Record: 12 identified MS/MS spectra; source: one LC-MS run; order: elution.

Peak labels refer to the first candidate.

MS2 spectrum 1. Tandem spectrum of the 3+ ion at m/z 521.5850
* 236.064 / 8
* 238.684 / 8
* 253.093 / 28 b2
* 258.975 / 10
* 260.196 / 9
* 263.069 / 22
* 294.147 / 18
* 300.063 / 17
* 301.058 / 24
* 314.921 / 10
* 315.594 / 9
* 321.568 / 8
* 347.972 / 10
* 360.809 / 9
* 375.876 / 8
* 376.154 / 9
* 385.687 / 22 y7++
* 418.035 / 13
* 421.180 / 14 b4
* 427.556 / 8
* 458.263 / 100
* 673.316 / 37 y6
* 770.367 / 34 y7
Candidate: DHPALTGTPPEEGNK
Confidence: high, 90%
Molecular formula: C66H103N19O25
Protein: DUF559 domain-containing protein (CT1879, Q8KBB0)

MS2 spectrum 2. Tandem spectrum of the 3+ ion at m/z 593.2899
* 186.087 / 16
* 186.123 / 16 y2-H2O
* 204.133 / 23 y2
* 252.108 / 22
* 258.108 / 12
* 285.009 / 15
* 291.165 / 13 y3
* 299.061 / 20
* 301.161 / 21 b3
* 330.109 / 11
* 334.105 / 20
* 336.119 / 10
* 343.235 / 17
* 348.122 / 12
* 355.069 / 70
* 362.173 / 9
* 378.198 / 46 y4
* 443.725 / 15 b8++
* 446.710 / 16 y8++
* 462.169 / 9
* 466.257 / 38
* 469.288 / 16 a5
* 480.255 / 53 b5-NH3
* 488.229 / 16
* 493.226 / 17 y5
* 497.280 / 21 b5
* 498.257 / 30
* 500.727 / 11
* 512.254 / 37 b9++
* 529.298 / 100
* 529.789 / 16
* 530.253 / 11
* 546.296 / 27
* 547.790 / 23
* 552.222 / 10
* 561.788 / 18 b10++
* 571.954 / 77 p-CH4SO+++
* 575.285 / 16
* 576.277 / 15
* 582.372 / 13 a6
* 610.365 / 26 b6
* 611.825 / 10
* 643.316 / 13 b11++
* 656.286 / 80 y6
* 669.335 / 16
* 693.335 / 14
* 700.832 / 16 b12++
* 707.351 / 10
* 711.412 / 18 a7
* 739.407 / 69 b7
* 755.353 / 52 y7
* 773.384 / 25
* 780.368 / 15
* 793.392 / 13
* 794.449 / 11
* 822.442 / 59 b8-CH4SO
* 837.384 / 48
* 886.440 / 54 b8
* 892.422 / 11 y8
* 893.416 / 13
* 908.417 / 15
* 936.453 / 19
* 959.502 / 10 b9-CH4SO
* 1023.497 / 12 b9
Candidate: SGRPVLEM(ox)HVYDSSGK
Confidence: very high, 99%
Molecular formula: C75H120N22O26S
Protein: Protein TolB homolog (CT0636, Q8KEQ0)

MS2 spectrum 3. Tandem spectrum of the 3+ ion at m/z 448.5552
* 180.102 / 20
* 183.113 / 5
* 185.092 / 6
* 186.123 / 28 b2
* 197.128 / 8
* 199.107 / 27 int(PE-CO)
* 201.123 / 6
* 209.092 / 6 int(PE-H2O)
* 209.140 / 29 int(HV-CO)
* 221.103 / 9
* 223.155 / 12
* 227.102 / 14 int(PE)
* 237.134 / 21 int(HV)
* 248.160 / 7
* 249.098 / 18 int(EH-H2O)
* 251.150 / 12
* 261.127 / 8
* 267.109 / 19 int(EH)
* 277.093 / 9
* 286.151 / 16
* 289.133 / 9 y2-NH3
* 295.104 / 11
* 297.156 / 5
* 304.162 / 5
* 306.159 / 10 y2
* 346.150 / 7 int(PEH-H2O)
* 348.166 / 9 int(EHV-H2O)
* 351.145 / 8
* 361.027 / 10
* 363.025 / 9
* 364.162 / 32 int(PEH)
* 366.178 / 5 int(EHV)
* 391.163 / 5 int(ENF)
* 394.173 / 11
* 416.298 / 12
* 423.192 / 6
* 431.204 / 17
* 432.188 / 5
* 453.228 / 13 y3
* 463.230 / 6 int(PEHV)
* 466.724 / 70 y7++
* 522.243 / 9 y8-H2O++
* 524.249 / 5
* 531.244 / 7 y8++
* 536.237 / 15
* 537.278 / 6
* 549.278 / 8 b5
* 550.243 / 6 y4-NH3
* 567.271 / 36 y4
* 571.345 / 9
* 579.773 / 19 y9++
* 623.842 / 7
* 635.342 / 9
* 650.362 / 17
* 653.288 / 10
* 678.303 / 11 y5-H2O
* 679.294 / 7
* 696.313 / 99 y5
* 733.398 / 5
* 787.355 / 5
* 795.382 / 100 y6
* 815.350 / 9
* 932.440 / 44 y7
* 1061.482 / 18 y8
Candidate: GKPEHVENFMR
Confidence: very high, 99%
Molecular formula: C58H90N18O17S
Protein: Glutamate synthase [NADPH] large chain (gltB, Q8KFC6)

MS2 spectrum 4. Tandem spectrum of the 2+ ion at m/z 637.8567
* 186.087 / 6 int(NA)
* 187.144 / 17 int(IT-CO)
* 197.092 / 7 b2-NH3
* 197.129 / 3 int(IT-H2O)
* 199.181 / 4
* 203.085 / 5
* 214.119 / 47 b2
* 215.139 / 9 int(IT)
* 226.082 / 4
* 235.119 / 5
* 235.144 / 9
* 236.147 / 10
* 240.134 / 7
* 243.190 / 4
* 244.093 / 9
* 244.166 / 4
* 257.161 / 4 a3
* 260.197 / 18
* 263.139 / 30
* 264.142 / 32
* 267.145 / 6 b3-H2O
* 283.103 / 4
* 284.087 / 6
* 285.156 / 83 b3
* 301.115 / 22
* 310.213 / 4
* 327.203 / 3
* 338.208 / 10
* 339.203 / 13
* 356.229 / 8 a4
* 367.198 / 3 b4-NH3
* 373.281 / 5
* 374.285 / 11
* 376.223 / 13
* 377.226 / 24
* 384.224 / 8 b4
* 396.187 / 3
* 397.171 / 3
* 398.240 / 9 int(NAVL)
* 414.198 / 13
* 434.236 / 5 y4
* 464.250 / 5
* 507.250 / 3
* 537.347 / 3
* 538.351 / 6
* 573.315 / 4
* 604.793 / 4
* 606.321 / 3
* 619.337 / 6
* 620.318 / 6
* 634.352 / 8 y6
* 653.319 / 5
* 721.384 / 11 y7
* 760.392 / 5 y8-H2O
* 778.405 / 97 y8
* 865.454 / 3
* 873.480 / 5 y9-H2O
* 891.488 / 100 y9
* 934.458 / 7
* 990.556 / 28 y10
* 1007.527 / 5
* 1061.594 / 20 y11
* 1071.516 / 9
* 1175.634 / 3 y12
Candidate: VNAVLGSSITASR
Confidence: very high, 99%
Molecular formula: C53H95N17O19
Protein: Phenylalanine--tRNA ligase beta subunit (pheT, Q8KEF9)

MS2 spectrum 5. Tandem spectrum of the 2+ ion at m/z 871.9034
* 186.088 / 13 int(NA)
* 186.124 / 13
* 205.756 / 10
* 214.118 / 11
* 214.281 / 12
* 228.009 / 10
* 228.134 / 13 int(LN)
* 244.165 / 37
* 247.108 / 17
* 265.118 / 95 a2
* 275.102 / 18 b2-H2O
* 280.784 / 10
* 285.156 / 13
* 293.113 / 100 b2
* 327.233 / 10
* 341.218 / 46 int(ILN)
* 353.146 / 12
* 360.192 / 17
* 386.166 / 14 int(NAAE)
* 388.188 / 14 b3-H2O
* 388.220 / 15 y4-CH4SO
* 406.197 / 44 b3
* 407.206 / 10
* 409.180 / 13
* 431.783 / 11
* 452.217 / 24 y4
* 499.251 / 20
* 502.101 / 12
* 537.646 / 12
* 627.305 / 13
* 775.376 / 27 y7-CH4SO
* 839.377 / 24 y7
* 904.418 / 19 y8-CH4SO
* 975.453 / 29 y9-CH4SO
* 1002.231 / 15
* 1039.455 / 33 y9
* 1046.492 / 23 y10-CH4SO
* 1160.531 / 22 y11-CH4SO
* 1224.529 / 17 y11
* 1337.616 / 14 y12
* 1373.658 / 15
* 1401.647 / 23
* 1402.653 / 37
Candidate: EYILNAAEMQQSM(ox)AK
Confidence: high, 90%
Molecular formula: C73H119N19O26S2
Protein: Glutamyl-tRNA reductase (hemA, Q93ST4)

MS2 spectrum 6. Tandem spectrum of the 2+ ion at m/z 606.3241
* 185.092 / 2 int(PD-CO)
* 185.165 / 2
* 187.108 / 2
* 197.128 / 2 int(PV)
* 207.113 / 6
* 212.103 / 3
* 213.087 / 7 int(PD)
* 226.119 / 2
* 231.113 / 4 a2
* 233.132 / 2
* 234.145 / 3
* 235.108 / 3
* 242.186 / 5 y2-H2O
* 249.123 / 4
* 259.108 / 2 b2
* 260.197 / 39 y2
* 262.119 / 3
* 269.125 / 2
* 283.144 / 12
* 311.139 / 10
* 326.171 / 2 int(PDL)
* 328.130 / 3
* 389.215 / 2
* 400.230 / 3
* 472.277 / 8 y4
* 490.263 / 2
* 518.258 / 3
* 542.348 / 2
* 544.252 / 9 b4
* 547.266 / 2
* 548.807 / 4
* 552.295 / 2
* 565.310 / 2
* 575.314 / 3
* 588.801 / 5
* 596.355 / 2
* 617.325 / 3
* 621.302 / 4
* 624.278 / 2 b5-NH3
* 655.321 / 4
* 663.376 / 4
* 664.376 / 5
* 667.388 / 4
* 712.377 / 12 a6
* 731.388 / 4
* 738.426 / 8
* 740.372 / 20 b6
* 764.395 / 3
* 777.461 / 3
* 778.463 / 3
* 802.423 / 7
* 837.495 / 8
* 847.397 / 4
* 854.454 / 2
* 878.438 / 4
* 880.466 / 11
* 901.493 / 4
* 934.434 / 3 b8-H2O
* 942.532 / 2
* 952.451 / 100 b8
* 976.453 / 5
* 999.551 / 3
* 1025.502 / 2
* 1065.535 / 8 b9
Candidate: (pyro)-QFERPVPDLK
Confidence: very high, 99%
Molecular formula: C56H86N14O16
Protein: 4-diphosphocytidyl-2-C-methyl-D-erythritol kinase (ispE, Q8KCC7)
Probable second peptide in the scan: VSFNFVEQGGK (2+), giving b2 187.108, y4 389.215, y5 518.258, y6 617.325, y7 764.395, y8 878.438, y9 1025.502

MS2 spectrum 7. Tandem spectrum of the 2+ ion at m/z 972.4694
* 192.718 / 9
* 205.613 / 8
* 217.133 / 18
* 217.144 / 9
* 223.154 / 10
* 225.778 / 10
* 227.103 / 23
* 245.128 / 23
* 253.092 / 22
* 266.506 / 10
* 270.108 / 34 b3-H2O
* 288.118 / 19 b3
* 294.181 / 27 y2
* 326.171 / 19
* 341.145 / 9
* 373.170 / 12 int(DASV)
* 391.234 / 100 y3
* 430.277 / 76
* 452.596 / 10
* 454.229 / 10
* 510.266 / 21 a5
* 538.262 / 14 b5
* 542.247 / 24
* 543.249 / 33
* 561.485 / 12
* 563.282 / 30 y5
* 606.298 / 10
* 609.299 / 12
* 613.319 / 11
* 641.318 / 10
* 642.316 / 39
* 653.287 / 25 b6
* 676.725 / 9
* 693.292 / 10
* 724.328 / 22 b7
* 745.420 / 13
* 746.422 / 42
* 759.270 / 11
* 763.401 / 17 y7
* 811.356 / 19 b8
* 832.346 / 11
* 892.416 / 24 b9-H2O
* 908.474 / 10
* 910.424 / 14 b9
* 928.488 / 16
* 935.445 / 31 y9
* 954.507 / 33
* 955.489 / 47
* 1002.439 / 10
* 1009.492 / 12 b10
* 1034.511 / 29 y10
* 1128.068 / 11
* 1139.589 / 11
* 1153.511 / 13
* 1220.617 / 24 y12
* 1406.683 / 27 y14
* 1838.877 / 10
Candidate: GTELHDASVVGDTVGDPFK
Confidence: very high, 99%
Molecular formula: C84H130N22O31
Protein: K(+)-insensitive pyrophosphate-energized proton pump (hppA, Q8KDT8)

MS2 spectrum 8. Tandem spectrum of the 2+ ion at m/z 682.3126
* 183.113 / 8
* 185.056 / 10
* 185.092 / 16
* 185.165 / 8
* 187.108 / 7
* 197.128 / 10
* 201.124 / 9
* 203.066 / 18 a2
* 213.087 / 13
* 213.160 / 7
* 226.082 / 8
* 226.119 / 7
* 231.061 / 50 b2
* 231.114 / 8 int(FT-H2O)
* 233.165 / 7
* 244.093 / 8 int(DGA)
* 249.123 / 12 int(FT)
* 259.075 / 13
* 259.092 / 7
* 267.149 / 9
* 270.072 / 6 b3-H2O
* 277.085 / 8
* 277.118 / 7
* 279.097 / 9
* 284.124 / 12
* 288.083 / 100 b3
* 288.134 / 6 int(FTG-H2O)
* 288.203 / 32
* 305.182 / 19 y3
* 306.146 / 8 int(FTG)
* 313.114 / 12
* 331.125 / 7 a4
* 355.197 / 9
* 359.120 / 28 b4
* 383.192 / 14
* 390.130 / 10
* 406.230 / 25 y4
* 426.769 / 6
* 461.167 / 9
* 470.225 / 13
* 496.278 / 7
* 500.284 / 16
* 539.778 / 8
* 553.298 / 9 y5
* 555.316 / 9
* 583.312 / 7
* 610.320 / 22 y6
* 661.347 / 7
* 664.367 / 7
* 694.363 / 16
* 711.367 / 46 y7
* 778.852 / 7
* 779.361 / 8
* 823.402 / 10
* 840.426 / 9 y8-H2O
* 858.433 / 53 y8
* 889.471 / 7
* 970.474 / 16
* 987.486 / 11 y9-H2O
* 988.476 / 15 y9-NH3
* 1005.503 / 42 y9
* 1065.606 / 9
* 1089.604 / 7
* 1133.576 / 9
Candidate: DDGAFFTGFTGTK
Confidence: very high, 99%
Molecular formula: C62H86N14O21
Protein: ATP-dependent RNA helicase DeaD (deaD-1, Q8KET5)

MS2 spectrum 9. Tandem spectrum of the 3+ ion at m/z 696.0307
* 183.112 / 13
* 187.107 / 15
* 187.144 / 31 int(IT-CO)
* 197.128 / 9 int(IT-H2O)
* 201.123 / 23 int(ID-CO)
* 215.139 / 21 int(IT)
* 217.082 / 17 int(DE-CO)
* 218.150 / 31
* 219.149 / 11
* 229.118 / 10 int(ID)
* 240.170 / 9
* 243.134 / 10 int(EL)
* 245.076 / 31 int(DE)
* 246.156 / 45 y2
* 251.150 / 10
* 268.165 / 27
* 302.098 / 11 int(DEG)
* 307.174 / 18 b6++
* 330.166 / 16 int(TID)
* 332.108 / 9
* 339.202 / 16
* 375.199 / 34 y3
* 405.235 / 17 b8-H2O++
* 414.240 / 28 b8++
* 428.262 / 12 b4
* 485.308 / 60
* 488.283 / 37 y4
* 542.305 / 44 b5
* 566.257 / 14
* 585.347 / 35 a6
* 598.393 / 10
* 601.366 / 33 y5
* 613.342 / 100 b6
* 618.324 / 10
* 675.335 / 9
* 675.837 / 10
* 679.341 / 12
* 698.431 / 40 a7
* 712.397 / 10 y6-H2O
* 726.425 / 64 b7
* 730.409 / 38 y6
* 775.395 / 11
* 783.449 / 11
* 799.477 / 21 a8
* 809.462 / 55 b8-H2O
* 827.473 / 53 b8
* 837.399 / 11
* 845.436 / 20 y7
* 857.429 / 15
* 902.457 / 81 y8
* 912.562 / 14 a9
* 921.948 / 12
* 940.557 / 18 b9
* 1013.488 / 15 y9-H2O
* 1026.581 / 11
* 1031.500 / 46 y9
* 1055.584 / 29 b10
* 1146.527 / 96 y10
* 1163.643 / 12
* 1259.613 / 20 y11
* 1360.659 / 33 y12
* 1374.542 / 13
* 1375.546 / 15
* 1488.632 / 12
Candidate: RTGINAITIDEGDELIEAR
Confidence: very high, 99%
Molecular formula: C87H148N26O33
Protein: DNA gyrase subunit A (gyrA, Q8KG27)

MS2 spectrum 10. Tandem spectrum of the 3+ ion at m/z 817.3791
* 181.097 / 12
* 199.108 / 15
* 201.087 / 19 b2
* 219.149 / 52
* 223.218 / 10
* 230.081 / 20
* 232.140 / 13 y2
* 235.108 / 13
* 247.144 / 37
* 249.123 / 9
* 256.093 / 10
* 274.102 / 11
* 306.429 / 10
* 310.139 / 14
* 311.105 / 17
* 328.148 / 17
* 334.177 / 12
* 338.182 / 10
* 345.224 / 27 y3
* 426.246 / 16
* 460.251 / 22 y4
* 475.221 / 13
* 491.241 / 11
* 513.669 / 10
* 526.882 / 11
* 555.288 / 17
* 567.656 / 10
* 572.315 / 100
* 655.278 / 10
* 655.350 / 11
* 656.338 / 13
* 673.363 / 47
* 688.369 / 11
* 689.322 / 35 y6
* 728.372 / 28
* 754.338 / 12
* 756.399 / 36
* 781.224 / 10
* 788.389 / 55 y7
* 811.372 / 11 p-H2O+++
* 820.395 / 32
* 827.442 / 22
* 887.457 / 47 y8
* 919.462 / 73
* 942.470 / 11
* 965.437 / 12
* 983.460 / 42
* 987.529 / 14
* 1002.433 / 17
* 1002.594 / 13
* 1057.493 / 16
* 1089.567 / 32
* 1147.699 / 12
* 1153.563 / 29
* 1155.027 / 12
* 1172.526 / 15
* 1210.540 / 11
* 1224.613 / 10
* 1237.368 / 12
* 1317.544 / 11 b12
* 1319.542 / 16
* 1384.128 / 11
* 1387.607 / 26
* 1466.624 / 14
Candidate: AEMELSHAGEFDFVVVNDDLGR
Confidence: high, 90%
Molecular formula: C106H160N28O37S
Protein: Guanylate kinase (gmk, Q8KFS5)
Probable second peptide in the scan: VFSEGSFPTEFAGIYM(ox)TPAQTR (3+), giving b2 247.144, b3 334.177, y5 572.315, y6 673.363, b7 754.338, y7 820.395, y8 983.460, y10 1153.563

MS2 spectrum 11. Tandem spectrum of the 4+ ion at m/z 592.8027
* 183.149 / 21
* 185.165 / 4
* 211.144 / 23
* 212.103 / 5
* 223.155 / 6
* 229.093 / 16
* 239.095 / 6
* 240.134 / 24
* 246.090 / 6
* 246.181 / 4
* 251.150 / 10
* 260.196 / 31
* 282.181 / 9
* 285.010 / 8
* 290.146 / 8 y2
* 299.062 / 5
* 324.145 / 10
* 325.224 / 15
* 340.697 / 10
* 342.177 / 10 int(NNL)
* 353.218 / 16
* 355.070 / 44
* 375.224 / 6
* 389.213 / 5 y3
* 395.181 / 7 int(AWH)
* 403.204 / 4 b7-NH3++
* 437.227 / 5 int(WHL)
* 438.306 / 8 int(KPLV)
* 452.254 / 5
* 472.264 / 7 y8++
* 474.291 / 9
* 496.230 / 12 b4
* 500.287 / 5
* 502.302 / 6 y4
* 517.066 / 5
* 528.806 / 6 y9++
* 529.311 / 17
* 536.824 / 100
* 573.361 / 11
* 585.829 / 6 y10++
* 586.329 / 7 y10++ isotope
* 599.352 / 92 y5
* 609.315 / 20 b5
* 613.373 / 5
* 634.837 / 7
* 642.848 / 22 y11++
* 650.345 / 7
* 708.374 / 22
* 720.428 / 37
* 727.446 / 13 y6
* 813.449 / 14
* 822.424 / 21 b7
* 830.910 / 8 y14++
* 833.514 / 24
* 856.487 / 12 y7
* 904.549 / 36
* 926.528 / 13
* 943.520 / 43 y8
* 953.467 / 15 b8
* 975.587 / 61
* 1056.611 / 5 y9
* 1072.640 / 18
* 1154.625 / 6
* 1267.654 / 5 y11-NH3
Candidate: TAWHLVNMMNNLSEKPLVDR
Confidence: very high, 99%
Molecular formula: C103H166N30O30S2
Protein: Molybdenum transport protein ModE (modE, Q8KC82)
Probable second peptide in the scan: LPAALFVVDIK (2+), giving b2 211.144, y2 260.196, b3 282.181, b4 353.218, y3 375.224, y4 474.291, y5 573.361, b6 613.373, y6 720.428, y7 833.514, y8 904.549, y9 975.587, y10 1072.640

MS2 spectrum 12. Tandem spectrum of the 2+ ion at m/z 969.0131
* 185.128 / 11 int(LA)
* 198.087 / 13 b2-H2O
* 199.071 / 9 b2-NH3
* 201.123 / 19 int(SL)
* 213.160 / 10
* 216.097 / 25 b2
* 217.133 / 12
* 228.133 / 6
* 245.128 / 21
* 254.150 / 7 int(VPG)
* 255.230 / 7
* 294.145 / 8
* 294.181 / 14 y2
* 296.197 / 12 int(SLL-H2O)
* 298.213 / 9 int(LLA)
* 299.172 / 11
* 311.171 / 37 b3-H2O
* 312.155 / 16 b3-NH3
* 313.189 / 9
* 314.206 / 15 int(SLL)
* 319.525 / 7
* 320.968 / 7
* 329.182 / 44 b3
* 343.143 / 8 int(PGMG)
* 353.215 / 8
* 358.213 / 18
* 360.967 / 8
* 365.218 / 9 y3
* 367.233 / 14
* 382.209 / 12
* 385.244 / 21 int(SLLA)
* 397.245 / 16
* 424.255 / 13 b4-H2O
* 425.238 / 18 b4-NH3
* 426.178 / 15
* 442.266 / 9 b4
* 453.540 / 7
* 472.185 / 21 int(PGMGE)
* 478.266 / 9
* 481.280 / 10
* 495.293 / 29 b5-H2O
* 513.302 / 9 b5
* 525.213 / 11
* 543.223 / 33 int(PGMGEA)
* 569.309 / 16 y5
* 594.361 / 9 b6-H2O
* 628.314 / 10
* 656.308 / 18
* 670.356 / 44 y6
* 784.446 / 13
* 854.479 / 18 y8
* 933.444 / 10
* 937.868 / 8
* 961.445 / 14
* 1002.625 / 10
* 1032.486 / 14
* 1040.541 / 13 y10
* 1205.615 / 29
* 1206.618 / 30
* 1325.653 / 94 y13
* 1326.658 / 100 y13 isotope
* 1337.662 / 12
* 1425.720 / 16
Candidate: QSLLAVPGMGEAITGFAFK
Confidence: very high, 99%
Molecular formula: C89H141N21O25S
Protein: Peptidyl-prolyl cis-trans isomerase, PpiC-type (CT0203, Q8KFW7)

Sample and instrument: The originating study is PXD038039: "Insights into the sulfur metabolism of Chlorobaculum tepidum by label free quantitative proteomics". Taxonomy: Chlorobaculum tepidum TLS. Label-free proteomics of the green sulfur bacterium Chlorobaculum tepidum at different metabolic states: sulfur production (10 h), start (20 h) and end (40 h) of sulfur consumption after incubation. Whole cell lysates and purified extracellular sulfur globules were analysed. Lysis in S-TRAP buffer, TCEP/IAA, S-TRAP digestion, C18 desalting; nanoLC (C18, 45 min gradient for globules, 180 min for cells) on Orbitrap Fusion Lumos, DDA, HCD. Conditions of this sample: material: whole cell lysate; time: 20 hours post incubation. Digestion protease: trypsin. Fragmentation was carried out by HCD.